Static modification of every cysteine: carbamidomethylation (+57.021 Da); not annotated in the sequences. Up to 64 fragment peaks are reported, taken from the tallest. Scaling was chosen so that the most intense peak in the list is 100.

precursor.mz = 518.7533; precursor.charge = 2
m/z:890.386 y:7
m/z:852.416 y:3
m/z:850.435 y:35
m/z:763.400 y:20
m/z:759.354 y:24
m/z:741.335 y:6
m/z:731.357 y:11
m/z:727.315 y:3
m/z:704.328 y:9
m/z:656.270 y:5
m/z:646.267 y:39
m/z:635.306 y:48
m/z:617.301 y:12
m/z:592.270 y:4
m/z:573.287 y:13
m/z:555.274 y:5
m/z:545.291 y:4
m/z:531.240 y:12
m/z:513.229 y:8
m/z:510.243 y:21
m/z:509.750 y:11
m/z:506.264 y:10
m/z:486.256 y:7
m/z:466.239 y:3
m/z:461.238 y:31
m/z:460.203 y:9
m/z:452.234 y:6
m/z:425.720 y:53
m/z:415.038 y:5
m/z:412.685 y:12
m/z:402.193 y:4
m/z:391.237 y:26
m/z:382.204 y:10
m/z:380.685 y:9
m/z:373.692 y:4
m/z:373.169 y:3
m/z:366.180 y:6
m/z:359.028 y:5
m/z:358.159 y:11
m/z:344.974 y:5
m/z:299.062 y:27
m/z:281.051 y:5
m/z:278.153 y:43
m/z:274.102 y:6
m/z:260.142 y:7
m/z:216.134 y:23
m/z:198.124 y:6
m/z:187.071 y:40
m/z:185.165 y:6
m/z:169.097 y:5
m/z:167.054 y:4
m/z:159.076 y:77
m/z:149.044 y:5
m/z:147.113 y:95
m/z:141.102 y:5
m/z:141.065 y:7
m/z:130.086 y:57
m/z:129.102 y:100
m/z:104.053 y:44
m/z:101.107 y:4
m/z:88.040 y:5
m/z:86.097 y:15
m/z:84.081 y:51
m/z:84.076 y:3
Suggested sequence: DASKEDIMK - near certain
Elemental formula: C42H73N11O17S; Share of listed intensity explained: 86%; Protein: Glycerol dehydrogenase (gldA, A0ABM5LTC0); Protein's organism: Bacillus atrophaeus; Observed mass: 1035.492 Da; Order taken from the database: none
Marked peaks:
m/z:890.386 y:7 annotation:b8
m/z:852.416 y:3 annotation:n/a
m/z:850.435 y:35 annotation:y7
m/z:763.400 y:20 annotation:y6
m/z:759.354 y:24 annotation:b7
m/z:741.335 y:6 annotation:b7-18
m/z:731.357 y:11 annotation:a7
m/z:727.315 y:3 annotation:n/a
m/z:704.328 y:9 annotation:n/a
m/z:656.270 y:5 annotation:n/a
m/z:646.267 y:39 annotation:b6
m/z:635.306 y:48 annotation:y5
m/z:617.301 y:12 annotation:y5-18
m/z:592.270 y:4 annotation:n/a
m/z:573.287 y:13 annotation:n/a
m/z:555.274 y:5 annotation:n/a
m/z:545.291 y:4 annotation:n/a
m/z:531.240 y:12 annotation:b5
m/z:513.229 y:8 annotation:b5-18
m/z:510.243 y:21 annotation:precursor-17^2
m/z:509.750 y:11 annotation:precursor-18^2
m/z:506.264 y:10 annotation:y4
m/z:486.256 y:7 annotation:internal-KEDI
m/z:466.239 y:3 annotation:n/a
m/z:461.238 y:31 annotation:y8^2
m/z:460.203 y:9 annotation:internal-SKED
m/z:452.234 y:6 annotation:y8-18^2
m/z:425.720 y:53 annotation:y7^2
m/z:415.038 y:5 annotation:n/a
m/z:412.685 y:12 annotation:n/a
m/z:402.193 y:4 annotation:b4
m/z:391.237 y:26 annotation:y3
m/z:382.204 y:10 annotation:y6^2
m/z:380.685 y:9 annotation:n/a
m/z:373.692 y:4 annotation:y6-17^2
m/z:373.169 y:3 annotation:internal-KED
m/z:366.180 y:6 annotation:n/a
m/z:359.028 y:5 annotation:n/a
m/z:358.159 y:11 annotation:internal-EDI
m/z:344.974 y:5 annotation:n/a
m/z:299.062 y:27 annotation:n/a
m/z:281.051 y:5 annotation:n/a
m/z:278.153 y:43 annotation:y2
m/z:274.102 y:6 annotation:b3
m/z:260.142 y:7 annotation:y2-18
m/z:216.134 y:23 annotation:internal-SK
m/z:198.124 y:6 annotation:internal-SK-18
m/z:187.071 y:40 annotation:b2
m/z:185.165 y:6 annotation:n/a
m/z:169.097 y:5 annotation:n/a
m/z:167.054 y:4 annotation:n/a
m/z:159.076 y:77 annotation:a2
m/z:149.044 y:5 annotation:n/a
m/z:147.113 y:95 annotation:y1
m/z:141.102 y:5 annotation:n/a
m/z:141.065 y:7 annotation:n/a
m/z:130.086 y:57 annotation:y1-17
m/z:129.102 y:100 annotation:y1-18
m/z:104.053 y:44 annotation:Imm-M
m/z:101.107 y:4 annotation:Imm-K
m/z:88.040 y:5 annotation:a1
m/z:86.097 y:15 annotation:Imm-L/I
m/z:84.081 y:51 annotation:Imm-K-17
m/z:84.076 y:3 annotation:n/a

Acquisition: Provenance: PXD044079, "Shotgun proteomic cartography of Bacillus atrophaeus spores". Sample organism: Bacillus atrophaeus ATCC 9372. Sample details: strain: ATCC 9372; material: spores; extract: SDS-PAGE single band, trypsin digest. Protein digestion was performed with trypsin. The experiment used Q Exactive HF as its mass spectrometer.